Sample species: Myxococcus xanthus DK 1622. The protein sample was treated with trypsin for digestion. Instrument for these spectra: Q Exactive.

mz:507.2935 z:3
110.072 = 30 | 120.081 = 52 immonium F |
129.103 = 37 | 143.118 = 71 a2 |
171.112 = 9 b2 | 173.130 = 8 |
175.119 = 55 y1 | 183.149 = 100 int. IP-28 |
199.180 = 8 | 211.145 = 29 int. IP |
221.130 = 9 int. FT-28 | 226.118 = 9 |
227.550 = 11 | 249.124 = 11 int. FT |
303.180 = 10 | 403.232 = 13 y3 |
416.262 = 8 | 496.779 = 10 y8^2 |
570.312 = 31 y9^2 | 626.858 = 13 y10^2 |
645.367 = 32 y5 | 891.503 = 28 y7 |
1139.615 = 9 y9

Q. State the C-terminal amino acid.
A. R = arginine.

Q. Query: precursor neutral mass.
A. 1518.859 Da, where the mass equals 3 times (m/z − 1.00728).

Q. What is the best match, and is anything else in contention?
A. GIPIFTFVNKLDR
Conf.: confident, 99%

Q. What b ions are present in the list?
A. b2.

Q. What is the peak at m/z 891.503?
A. The peak at m/z 891.503 comes from y7, that is, the last 7 residues (FVNKLDR), charge 1+.

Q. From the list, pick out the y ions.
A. y1, y3, y5, y7, y8, y9 and y10.

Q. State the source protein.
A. Peptide chain release factor 3 (prfC, Q1CZP6), residues 133 to 145.